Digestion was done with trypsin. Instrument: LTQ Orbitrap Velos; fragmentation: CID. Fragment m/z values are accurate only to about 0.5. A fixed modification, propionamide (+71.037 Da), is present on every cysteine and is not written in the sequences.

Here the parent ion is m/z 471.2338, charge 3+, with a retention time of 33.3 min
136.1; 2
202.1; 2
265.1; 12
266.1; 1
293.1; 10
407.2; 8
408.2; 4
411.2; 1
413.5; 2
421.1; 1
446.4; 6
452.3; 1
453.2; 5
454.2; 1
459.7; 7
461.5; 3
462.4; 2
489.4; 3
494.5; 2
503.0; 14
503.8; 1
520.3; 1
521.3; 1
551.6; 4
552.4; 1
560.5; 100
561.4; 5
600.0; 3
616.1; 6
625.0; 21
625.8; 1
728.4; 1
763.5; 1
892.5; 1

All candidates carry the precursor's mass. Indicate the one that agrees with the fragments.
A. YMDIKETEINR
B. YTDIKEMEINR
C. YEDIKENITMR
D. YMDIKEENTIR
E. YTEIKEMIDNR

C; YEDIKENITMR. Matched b and y ion counts: 3 for A, 4 for B, 11 for C, 2 for D and 3 for E.

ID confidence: very strong
Marked peaks: a2 (265.1), b2 (293.1), y3 (407.2), y7++ (446.4), y8++ (503.0), y9++ (560.5), y10-H2O++ (616.1), y10++ (625.0)